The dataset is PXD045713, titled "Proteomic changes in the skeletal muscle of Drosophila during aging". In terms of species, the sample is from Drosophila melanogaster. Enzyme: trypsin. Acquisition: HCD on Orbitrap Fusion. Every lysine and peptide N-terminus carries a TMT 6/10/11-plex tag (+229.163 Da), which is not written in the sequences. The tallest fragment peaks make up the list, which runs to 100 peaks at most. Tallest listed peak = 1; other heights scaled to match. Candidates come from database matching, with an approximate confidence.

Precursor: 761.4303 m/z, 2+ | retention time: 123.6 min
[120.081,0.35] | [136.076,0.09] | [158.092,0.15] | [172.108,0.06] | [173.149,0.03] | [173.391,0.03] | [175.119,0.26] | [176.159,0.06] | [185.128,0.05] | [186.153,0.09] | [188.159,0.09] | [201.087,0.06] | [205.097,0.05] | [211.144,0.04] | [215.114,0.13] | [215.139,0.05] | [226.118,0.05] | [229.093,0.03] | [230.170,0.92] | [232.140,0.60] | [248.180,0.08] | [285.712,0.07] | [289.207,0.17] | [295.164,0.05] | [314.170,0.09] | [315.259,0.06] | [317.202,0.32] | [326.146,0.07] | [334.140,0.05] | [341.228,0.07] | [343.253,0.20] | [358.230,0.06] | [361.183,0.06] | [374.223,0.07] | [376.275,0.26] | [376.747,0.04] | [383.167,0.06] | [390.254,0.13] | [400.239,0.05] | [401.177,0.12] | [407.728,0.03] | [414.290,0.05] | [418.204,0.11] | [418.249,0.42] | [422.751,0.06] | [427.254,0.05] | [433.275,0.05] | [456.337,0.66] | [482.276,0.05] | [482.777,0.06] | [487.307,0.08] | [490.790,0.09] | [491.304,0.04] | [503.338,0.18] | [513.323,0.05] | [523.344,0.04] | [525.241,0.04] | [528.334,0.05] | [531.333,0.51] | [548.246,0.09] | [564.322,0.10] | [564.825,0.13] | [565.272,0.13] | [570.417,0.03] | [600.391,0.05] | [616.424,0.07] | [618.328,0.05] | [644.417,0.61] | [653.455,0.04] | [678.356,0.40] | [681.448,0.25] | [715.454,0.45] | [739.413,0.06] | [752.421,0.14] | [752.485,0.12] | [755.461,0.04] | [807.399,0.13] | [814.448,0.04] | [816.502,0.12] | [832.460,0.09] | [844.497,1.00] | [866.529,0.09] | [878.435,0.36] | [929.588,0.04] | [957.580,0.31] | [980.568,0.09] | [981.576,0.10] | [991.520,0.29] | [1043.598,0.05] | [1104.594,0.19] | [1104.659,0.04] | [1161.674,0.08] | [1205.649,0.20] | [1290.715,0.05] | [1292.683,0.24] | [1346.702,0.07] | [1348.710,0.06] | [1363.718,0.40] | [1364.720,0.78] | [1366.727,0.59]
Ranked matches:
1) STLLAELFGEGR (confidence 99%)
Error: +3.9 ppm
Matched intensity: 60%
Protein match: GH08630p (Ktl, Q9VDH3)
Residues: 26-37
Taxon: Drosophila melanogaster
Observed mass: 1520.846 Da
Peak labels:
- y1, 175.119
- y2, 232.140
- y3, 361.183
- y4, 418.204
- y5, 565.272
- y6, 678.356
- y7, 807.399
- y8, 878.435
- y9, 991.520
- y10, 1104.594
- y11, 1205.649
- b1, 317.202
- b2, 418.249
- b3, 531.333
- b4, 644.417
- b5, 715.454
- b6, 844.497
- b7, 957.580
- b9, 1161.674
- b10, 1290.715
- y1-NH3, 158.092
- y2-NH3, 215.114
- y4-NH3, 401.177
- y5-NH3, 548.246
- b2-H2O, 400.239
- b3-H2O, 513.323
- a1, 289.207
- a2, 390.254
- a3, 503.338
- a4, 616.424
- a6, 816.502
- a7, 929.588
- precursor-H2O^2, 752.421
- internal LA, 185.128
- internal AE, 201.087
- internal FG, 205.097
- internal TL, 215.139
- internal LAE, 314.170
- internal FGE, 334.140
- internal LLAE, 427.254
- immonium F, 120.081
- whole tag, 230.170